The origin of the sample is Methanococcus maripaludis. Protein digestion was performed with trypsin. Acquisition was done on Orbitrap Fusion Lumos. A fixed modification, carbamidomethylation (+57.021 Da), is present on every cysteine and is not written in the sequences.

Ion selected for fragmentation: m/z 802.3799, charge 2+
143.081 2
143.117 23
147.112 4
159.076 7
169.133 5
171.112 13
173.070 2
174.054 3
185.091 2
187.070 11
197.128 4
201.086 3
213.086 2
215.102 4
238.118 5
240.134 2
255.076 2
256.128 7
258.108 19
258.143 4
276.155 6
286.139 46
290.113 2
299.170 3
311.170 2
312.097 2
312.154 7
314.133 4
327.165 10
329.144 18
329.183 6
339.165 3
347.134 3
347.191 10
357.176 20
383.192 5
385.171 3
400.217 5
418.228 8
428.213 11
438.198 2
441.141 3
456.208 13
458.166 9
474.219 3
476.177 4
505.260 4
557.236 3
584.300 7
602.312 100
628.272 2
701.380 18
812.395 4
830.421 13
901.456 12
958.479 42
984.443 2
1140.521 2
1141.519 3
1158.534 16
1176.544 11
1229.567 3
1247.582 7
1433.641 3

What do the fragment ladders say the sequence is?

Precursor (2+) at m/z 802.3799: neutral mass 1602.745 Da.

y series, read from the C-terminus, beginning at water plus a proton (19.018):
y1 147.112: +128.094 = K
y2 276.155: +129.043 = E
y3 347.191: +71.036 = A
y4 418.228: +71.037 = A
y5 505.260: +87.032 = S
y6 602.312: +97.052 = P
y7 701.380: +99.068 = V
y8 830.421: +129.041 = E
y9 901.456: +71.035 = A
y10 958.479: +57.023 = G
y(n) 1176.544: +218.065 = a mass that would fit A + M(+15.99), or M + S
y(n) 1247.582: +71.038 = A
y(n) 1433.641: +186.059 = a mass that would fit A + D, or E + G
Gap from the last y ion to MH+: 170.11 = a mass that would fit A + V, or G + L/I

The b-ion series, read from the N-terminus, with a start of 1.007 (one proton):
b2 171.112: +170.105 = a mass that would fit A + V, or G + L/I
b3 286.139: +115.027 = D
b4 357.176: +71.037 = A
b5 428.213: +71.037 = A

Reading, N- to C-terminus: {170.105}DAA{218.065}GAEVPSAAEK (unresolved stretches are given as masses).

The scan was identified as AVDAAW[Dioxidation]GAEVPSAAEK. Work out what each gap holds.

AV weighs 170.106, for the gap of 170.105.
W[Dioxidation] weighs 218.069, for the gap of 218.065.
Peptide mass: 1602.753 Da (calculated).

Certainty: 0.90
Fragment matches:
147.112 y_1
276.155 y_2
347.191 y_3
418.228 y_4
505.260 y_5
602.312 y_6
701.380 y_7
830.421 y_8
901.456 y_9
958.479 y_10
1176.544 y_11
1247.582 y_12
1433.641 y_14
171.112 b_2
286.139 b_3
357.176 b_4
428.213 b_5
329.183 y_3-H2O
400.217 y_4-H2O
584.300 y_6-H2O
1158.534 y_11-H2O
1229.567 y_12-H2O
339.165 b_4-H2O
628.272 b_6-H2O
984.443 b_10-H2O
143.117 a_2
258.143 a_3
143.081 internal AA
159.076 internal SA
169.133 internal VP-CO
185.091 internal PS
187.070 internal DA
197.128 internal VP
201.086 internal AE
215.102 internal VD
238.118 internal PSA-H2O
256.128 internal PSA
258.108 internal DAA
290.113 internal AW[Dioxidation]
327.165 internal PSAA
347.134 internal AW[Dioxidation]G
456.208 internal PSAAE
476.177 internal DAAW[Dioxidation]